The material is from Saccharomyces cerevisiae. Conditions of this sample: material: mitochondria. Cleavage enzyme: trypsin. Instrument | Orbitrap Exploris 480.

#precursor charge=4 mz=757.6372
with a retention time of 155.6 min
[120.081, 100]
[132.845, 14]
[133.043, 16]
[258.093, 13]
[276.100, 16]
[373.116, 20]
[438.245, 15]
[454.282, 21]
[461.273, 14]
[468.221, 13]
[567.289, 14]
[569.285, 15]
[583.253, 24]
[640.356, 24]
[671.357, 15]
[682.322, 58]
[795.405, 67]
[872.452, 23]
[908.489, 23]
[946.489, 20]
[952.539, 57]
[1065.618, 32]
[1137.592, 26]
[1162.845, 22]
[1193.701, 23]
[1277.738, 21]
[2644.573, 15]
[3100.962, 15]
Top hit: DPC(+57.02)PIVILNDFGGAFAM(+15.99)GAIGGVVWHGIK 0.90
Calculated mass: 3026.5147 Da
Precursor error: +1.7 ppm
Explained intensity: 63%
Backbone bonds with an ion: 9 of 28
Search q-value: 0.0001
Protein match: Mitochondrial import inner membrane translocase subunit TIM17 (TIM17, P39515)
Protein positions: 8-36
Organism: Saccharomyces cerevisiae
Peaks accounted for: 120.081 -> immonium F; 133.043 -> immonium C(cam); 276.100 -> int AM(+15.99)G; 373.116 -> b3; 583.253 -> b5; 640.356 -> y5; 682.322 -> b6; 795.405 -> b7; 872.452 -> y18²⁺; 908.489 -> b8; 952.539 -> y9; 1065.618 -> y10